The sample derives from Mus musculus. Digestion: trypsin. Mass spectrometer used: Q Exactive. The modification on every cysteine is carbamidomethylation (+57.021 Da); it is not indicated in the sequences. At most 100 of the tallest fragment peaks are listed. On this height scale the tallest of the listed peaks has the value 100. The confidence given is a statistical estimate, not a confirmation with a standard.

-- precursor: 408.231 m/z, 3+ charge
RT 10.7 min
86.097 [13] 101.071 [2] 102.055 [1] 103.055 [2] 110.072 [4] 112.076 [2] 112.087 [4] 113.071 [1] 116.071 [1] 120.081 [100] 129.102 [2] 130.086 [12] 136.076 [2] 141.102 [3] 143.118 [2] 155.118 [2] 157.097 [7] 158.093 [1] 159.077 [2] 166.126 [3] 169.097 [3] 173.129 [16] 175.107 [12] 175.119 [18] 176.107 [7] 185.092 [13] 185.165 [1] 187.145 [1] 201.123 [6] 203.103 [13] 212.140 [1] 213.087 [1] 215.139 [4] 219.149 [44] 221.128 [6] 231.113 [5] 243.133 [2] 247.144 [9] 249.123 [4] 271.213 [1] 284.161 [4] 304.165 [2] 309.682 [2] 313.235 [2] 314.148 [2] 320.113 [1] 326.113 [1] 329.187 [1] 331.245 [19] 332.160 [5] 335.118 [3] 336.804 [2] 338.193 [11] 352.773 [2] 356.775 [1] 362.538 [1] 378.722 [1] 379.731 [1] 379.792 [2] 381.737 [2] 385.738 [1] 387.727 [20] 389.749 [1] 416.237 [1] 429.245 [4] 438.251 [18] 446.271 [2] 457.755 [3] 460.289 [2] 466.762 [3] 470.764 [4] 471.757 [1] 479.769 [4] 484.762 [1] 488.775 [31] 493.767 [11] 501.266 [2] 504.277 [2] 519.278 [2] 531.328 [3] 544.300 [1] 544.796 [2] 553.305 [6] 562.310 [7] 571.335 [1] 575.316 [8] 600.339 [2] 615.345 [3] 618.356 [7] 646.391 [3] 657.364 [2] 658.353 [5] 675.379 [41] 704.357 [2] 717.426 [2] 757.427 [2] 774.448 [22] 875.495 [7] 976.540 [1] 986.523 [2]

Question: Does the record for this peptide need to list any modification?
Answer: Yes. To be listed: dimethylation on K10.

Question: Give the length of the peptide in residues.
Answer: Number of residues: 11.

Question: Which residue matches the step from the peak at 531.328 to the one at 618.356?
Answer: Delta = 87.028; match: serine (S) (residue mass 87.032).

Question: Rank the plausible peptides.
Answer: VFTTVGSAEK[Dimethyl]R
Confidence in the match: probable, 90%

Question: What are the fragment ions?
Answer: Imm-E at 102.06, Imm-R-NH3 at 112.09, Imm-F at 120.08, internal VG-CO at 129.10, internal VG at 157.10, y1-NH3 at 158.09, internal SA at 159.08, y2(2+) at 166.13, internal TV-CO at 173.13, internal TT-CO at 175.11, y1 at 175.12, internal TT-H2O at 185.09, internal TV at 201.12, internal TT at 203.10, a2 at 219.15, internal FT-CO at 221.13, internal FT-H2O at 231.11, b2 at 247.14, internal FT at 249.12, y5(2+) at 309.68, y2-H2O at 313.24, y6-H2O(2+) at 329.19, y2 at 331.25, y6(2+) at 338.19, y7-H2O(2+) at 378.72, y7(2+) at 387.73, y8-H2O(2+) at 429.25, y8(2+) at 438.25, y3 at 460.29, y9-H2O(2+) at 479.77, y9(2+) at 488.78, y4 at 531.33, y10-H2O(2+) at 553.31, y10(2+) at 562.31, y5 at 618.36, y6-H2O at 657.36, y6-NH3 at 658.35, y6 at 675.38, y7-NH3 at 757.43, y7 at 774.45, y8 at 875.50, y9 at 976.54

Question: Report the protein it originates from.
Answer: Fatty acid synthase (Fasn, P19096), residues 1688 to 1698.

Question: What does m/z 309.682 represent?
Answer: m/z 309.682 is y5(2+): the last 5 residues (SAEKR), charge 2+.

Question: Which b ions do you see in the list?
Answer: b2.